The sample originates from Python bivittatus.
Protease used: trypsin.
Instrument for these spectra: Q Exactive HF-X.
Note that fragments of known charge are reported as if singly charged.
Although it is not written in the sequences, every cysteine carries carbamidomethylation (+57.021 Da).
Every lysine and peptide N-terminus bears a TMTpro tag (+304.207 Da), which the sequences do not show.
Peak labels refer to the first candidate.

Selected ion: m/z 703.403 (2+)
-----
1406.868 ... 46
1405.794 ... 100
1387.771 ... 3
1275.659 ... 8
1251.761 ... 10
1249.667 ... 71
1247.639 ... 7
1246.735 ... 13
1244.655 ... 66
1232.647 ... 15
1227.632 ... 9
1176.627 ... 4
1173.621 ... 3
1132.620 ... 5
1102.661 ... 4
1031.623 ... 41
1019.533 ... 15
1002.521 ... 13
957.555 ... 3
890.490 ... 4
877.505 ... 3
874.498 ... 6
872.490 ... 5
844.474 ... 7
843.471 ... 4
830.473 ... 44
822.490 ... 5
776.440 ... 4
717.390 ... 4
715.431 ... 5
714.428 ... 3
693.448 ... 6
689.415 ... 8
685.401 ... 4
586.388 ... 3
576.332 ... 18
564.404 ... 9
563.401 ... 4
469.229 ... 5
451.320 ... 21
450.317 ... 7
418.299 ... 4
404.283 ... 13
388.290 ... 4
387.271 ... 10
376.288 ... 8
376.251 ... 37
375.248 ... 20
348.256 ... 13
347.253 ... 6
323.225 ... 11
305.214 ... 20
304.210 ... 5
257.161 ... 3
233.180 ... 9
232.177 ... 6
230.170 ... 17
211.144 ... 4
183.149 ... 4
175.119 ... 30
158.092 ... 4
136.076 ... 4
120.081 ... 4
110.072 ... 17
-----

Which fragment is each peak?
y1 at 175.119, y3 at 387.271, y6 at 717.390, y7 at 830.473, y9 at 1002.521, b1 at 404.283, b3 at 576.332, b4 at 689.415, b5 at 776.440, b6 at 890.490, b7 at 1019.533, b8 at 1132.620, y1-NH3 at 158.092, y2-NH3 at 257.161, a1 at 376.288, prec at 1405.794, tag ion at 305.214

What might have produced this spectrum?
VGDISNELVR (confidence 99%)

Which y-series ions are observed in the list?
y1, y3, y6, y7 and y9.

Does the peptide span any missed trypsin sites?
No missed sites.

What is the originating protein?
Tensin-3 isoform X1 (LOC103055152, A0A9F2R5I1), residues 408 to 417.